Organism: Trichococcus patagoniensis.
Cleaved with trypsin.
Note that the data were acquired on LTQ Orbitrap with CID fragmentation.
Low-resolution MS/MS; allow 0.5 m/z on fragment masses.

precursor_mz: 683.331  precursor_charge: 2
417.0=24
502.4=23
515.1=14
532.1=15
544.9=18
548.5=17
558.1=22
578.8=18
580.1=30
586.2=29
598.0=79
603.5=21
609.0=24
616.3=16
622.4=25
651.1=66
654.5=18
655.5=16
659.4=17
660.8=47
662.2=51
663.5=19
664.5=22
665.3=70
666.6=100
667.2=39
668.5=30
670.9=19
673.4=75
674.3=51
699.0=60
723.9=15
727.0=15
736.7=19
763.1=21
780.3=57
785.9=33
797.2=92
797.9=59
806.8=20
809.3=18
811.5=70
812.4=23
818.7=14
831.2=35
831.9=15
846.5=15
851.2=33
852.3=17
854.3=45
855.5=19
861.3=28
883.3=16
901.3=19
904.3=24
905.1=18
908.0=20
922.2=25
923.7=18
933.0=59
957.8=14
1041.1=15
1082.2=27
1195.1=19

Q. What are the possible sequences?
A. AVIC[+57.0215]AALSDGTC[+57.0215]K
ID confidence: 99%

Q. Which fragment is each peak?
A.
515.1  b5
580.1  y5
586.2  b6
598.0  y11++
667.2  y6
780.3  y7
851.2  y8
852.3  y8 isotope
883.3  b9-H2O
901.3  b9
904.3  y9-H2O
922.2  y9
1082.2  y10

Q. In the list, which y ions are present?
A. y5, y6, y7, y8, y9, y10 and y11.

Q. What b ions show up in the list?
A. b5, b6 and b9.